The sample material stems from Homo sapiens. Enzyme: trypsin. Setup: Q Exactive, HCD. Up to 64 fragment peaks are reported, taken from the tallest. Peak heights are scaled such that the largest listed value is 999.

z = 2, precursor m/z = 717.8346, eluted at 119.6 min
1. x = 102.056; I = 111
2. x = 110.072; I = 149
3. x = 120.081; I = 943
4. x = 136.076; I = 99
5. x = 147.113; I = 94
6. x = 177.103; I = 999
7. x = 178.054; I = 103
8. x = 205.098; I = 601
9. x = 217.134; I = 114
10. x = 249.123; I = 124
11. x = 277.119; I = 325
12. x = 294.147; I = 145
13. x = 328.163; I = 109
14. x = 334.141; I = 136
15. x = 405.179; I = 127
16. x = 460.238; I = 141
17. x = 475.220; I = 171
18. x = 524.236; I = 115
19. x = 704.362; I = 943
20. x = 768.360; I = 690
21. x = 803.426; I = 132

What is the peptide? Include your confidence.
  GFEFSVPFTEM(+15.99)K (very high)

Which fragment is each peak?
Imm-E (102.056); Imm-F (120.081); y1 (147.113); a2 (177.103); b2 (205.098); int. FT (249.123); y2-17 (277.119); y2 (294.147); b3 (334.141); y3-18 (405.179); y4-64 (460.238); int. PFTE (475.220); y4 (524.236); y6-64 (704.362); y6 (768.360); y7-64 (803.426)

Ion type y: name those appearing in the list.
y1, y2, y4 and y6.